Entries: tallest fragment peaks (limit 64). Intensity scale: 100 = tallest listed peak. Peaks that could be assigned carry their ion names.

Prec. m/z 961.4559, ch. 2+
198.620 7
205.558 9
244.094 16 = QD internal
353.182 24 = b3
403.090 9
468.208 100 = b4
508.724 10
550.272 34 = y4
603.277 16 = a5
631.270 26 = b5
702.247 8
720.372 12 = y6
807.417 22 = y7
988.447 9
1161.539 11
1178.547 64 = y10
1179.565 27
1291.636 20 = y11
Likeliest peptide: (pyro)-QIQDYINEQSGINFNR
Posterior probability: 0.90
Other candidates: nothing close
Modifications: cyclisation to pyroglutamate on the N-terminus; Molecular formula: C83H124N24O29; Monoisotopic mass: 1920.8966 Da; Precursor mass error: +0.3 ppm; Intensity explained: 79%; Bonds covered: 7 of 15; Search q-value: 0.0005; Protein match: Peptidase family M1 (SAMN05444388_110119, A0A1M5SSK7); Location: 454-469; Protein's organism: Flavobacterium johnsoniae; Observed mass: 1920.897 Da

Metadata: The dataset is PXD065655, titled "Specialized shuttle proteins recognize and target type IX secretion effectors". The sample was obtained from Flavobacterium johnsoniae. Sample details: strain: CJ1827 (streptomycin-resistant derivative of ATCC 17061); material: cell lysate; medium: Casitone Yeast Extract (CYE); extract: anti-GFP co-immunoprecipitation after DSSO cross-linking. The digest was prepared with trypsin. For these measurements the instrument was Q Exactive Plus. Charge deconvolution was applied to those fragments whose charge was readable.